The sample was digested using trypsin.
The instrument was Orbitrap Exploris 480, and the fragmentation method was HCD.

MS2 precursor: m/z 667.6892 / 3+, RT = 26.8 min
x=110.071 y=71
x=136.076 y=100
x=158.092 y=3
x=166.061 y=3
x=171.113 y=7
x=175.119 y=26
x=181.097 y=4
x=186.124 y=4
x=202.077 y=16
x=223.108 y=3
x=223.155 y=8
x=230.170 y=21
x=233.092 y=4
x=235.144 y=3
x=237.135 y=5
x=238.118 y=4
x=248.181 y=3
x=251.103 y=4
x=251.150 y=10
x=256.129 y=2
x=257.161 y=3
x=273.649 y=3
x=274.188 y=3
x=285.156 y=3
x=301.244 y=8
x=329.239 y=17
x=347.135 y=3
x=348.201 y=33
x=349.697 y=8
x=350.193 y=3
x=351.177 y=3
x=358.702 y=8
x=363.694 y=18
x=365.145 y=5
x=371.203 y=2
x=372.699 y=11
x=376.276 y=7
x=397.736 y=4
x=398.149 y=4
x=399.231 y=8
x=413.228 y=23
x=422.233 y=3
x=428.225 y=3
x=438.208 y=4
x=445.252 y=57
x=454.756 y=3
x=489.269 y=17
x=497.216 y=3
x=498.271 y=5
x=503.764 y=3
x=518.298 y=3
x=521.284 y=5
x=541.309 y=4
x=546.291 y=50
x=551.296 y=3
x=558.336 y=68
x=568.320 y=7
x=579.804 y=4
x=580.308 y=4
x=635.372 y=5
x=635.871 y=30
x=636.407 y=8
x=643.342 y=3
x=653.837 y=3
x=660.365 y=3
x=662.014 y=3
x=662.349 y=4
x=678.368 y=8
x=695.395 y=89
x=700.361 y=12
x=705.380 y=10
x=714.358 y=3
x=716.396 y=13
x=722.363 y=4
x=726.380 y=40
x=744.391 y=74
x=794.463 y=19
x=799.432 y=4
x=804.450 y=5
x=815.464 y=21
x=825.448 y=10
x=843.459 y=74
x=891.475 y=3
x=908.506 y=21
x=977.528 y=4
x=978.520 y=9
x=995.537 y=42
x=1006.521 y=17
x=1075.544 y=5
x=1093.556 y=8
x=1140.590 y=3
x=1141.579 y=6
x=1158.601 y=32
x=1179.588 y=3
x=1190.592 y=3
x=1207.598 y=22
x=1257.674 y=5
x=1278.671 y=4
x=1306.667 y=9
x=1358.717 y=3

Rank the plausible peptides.
(tmt)-VC(cam)GPTVYSNVHLGNVR - 0.99

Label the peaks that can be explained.
| m/z | ion |
|---|---|
| 110.071 | imm H |
| 136.076 | imm Y |
| 158.092 | y1-NH3 |
| 171.113 | LG internal |
| 175.119 | y1 |
| 223.108 | YS-CO internal |
| 223.155 | HL-CO internal |
| 230.170 | intact tag |
| 233.092 | YS-H2O internal |
| 237.135 | VH internal |
| 238.118 | GPT-H2O internal |
| 251.103 | YS internal |
| 251.150 | HL internal |
| 256.129 | GPT internal |
| 257.161 | y2-NH3 |
| 274.188 | y2 |
| 285.156 | LGN internal |
| 301.244 | a1 |
| 329.239 | b1 |
| 347.135 | YSN-H2O internal |
| 348.201 | y6++ |
| 351.177 | NVH internal |
| 365.145 | YSN internal |
| 371.203 | y3-NH3 |
| 397.736 | y7++ |
| 428.225 | y4-NH3 |
| 438.208 | SNVH internal |
| 445.252 | y4 |
| 454.756 | y8++ |
| 489.269 | b2 |
| 498.271 | y9++ |
| 518.298 | a3 |
| 541.309 | y5-NH3 |
| 546.291 | b3 |
| 558.336 | y5 |
| 579.804 | y10++ |
| 580.308 | y10++ isotope |
| 643.342 | b4 |
| 662.014 | prec-NH3+++ |
| 662.349 | prec-NH3+++ isotope |
| 678.368 | y6-NH3 |
| 695.395 | y6 |
| 716.396 | a5 |
| 722.363 | b11++ |
| 726.380 | b5-H2O |
| 744.391 | b5 |
| 794.463 | y7 |
| 815.464 | a6 |
| 825.448 | b6-H2O |
| 843.459 | b6 |
| 891.475 | y8-NH3 |
| 908.506 | y8 |
| 977.528 | y9-H2O |
| 978.520 | y9-NH3 |
| 995.537 | y9 |
| 1006.521 | b7 |
| 1075.544 | b8-H2O |
| 1093.556 | b8 |
| 1140.590 | y10-H2O |
| 1141.579 | y10-NH3 |
| 1158.601 | y10 |
| 1207.598 | b9 |
| 1257.674 | y11 |
| 1278.671 | a10 |
| 1306.667 | b10 |
| 1358.717 | y12 |

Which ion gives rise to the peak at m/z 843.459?
The peak at m/z 843.459 is b6: the first 6 residues (VCGPTV), charge 1+.

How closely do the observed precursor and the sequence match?
-0.3 ppm, based on a calculated m/z of 667.6894.

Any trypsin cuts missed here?
Missed sites: 0.

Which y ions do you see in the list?
y1, y2, y4, y5, y6, y7, y8, y9, y10, y11 and y12.